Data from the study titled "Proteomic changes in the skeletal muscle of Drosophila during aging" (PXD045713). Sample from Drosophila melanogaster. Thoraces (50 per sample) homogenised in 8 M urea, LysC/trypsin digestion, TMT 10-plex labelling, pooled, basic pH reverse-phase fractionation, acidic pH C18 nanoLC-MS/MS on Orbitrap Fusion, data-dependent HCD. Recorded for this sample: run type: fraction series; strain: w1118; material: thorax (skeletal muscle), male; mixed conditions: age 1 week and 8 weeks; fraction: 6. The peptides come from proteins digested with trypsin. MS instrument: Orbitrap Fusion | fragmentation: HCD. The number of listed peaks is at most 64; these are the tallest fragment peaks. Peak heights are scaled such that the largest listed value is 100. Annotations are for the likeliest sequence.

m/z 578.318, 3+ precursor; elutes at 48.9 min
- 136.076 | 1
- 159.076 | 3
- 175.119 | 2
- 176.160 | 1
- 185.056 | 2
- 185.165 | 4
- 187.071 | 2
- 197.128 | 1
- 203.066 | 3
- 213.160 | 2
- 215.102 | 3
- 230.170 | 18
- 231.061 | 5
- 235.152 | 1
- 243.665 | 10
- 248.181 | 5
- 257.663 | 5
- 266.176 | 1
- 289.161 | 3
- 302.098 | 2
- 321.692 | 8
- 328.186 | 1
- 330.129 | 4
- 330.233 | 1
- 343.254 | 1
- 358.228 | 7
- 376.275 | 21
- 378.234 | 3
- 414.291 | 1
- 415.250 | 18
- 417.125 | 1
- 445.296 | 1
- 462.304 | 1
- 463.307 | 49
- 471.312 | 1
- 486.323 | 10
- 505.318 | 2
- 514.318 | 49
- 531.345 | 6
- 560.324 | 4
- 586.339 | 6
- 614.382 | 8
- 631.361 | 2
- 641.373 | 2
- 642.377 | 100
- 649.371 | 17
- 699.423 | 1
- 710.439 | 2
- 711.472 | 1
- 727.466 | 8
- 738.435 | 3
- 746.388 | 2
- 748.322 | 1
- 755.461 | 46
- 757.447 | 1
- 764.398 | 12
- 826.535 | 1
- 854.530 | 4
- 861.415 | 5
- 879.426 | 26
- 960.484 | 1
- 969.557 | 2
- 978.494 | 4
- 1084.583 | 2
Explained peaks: 159.08 is int(DA-CO), 185.06 is int(DS-H2O), 185.17 is int(LV-CO), 187.07 is int(DA), 203.07 is int(DS), 213.16 is int(LV), 215.10 is int(VD), 230.17 is whole tag, 231.06 is int(DD), 302.10 is int(DDA), 328.19 is int(LVD), 330.13 is int(VDD), 330.23 is a1+, 358.23 is b1+, 376.28 is y1+, 415.25 is b2+, 417.13 is int(DDAD), 445.30 is y2-H2O+, 463.31 is y2+, 486.32 is a3+, 514.32 is b3+, 560.32 is y3-H2O+, 614.38 is a4+, 631.36 is y4-H2O+, 642.38 is b4+, 649.37 is y4+, 727.47 is a5+, 738.44 is b5-NH3+, 746.39 is y5-H2O+, 755.46 is b5+, 764.40 is y5+, 826.54 is a6+, 854.53 is b6+, 861.42 is y6-H2O+, 879.43 is y6+, 960.48 is y7-H2O+, 969.56 is b7+, 978.49 is y7+, 1084.58 is b8+
Candidates, best first:
1) [+229.1629]-QGVQLVDDADSK[+229.1629] (prob. 99%)
Calculated mass: 1731.9409 Da
Matched intensity: 86%
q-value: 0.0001
Source protein: Glycerol-3-phosphate acyltransferase 4, isoform D (Gpat4, A0A0B4LGJ9)
Location: 70-81
Precursor neutral mass: 1731.932 Da
Stretches of unproven order: A9-D10